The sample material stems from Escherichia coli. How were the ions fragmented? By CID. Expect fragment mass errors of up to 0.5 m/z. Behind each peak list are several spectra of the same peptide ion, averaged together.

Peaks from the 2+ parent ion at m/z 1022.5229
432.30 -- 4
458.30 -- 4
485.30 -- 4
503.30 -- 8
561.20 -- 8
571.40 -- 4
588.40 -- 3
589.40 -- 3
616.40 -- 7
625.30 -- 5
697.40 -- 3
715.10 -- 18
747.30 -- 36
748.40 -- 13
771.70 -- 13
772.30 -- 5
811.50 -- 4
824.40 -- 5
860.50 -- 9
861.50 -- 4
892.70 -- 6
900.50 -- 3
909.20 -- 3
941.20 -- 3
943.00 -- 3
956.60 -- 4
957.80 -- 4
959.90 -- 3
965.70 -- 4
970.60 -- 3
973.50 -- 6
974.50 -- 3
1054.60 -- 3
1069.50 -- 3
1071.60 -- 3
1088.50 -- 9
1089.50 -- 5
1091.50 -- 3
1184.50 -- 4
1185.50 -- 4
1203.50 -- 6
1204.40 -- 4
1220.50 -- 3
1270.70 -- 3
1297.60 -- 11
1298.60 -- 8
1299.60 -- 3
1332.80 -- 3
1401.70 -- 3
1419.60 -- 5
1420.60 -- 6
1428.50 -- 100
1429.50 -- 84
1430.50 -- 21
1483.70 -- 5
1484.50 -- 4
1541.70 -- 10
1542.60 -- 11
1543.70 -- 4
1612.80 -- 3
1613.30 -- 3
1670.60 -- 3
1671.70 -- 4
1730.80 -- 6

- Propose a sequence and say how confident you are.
  FLLELPQDDLIWEQER, probability 99%

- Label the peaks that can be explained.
  1428.50 y11, 1429.50 y11 iso1, 747.30 y5, 715.10 y11^2, 748.40 y5 iso1, 771.70 y12^2, 1297.60 b11, 1542.60 y12 iso1, 1541.70 y12, 860.50 y6, 1088.50 y8, 503.30 b4, 1298.60 b11 iso1, 561.20 y4, 616.40 b5, 1203.50 y9, 973.50 y7, 824.40 b7-17, 1483.70 b12, 1089.50 y8 iso1, 1184.50 b10, 956.60 b8, 432.30 y3, 1204.40 y9 iso1, 861.50 y6 iso1, 1484.50 b12 iso1, 485.30 b4-18, 588.40 a5, 1054.60 b9-17, 1612.80 b13, 974.50 y7 iso1

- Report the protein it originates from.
  ATP-dependent DNA helicase Rep (rep, P09980), residues 629 to 644.

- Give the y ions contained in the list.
  y3, y4, y5, y6, y7, y8, y9, y11 and y12.

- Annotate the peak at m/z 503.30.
  Peak at m/z 503.30, assigned b4: the first 4 residues (FLLE), charge 1+.

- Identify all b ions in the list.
  b4, b5, b8, b10, b11, b12 and b13.